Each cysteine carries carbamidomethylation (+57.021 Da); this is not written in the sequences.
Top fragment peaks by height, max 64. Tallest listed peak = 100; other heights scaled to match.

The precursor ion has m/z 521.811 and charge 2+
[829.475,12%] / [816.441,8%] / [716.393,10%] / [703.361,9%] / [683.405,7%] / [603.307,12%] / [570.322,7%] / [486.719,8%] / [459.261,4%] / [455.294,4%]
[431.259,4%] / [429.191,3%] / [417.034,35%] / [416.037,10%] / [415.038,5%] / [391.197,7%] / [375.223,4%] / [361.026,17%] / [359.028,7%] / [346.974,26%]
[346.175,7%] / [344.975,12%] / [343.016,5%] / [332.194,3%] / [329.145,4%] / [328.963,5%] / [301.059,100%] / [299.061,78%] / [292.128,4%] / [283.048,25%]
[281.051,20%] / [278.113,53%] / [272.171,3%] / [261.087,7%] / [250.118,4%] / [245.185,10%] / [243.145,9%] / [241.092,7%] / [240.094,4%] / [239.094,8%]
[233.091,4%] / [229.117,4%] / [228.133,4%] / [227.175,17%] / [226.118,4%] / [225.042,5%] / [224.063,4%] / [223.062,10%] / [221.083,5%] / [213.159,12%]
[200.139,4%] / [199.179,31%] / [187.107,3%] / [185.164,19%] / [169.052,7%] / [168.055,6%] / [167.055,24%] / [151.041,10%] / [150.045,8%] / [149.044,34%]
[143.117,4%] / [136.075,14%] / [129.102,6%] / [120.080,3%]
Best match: ILIDVNKID - favoured, 70%
Measured neutral mass: 1041.607 Da
Peak labels: 375.223 -> y3 | 703.361 -> y6 | 816.441 -> y7 | 227.175 -> b2 | 229.117 -> y2-H2O | 570.322 -> y5-H2O | 199.179 -> a2

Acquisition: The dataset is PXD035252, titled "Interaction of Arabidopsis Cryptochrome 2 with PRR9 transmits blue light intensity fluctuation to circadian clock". Sample origin: Arabidopsis thaliana. The sample: genotype: PRR9:PRR9-GFP transgenic; material: seedlings; treatment: blue light 40 µmol m-2 s-1; time: 5 h blue light from ZT0 (ZT5); medium: MS medium with 3% sucrose; extract: GFP-Trap immunoprecipitation of PRR9-GFP, on-bead trypsin digest. The enzyme used for digestion was trypsin. Peptides were fragmented with HCD and the spectra were recorded on Orbitrap Fusion Lumos.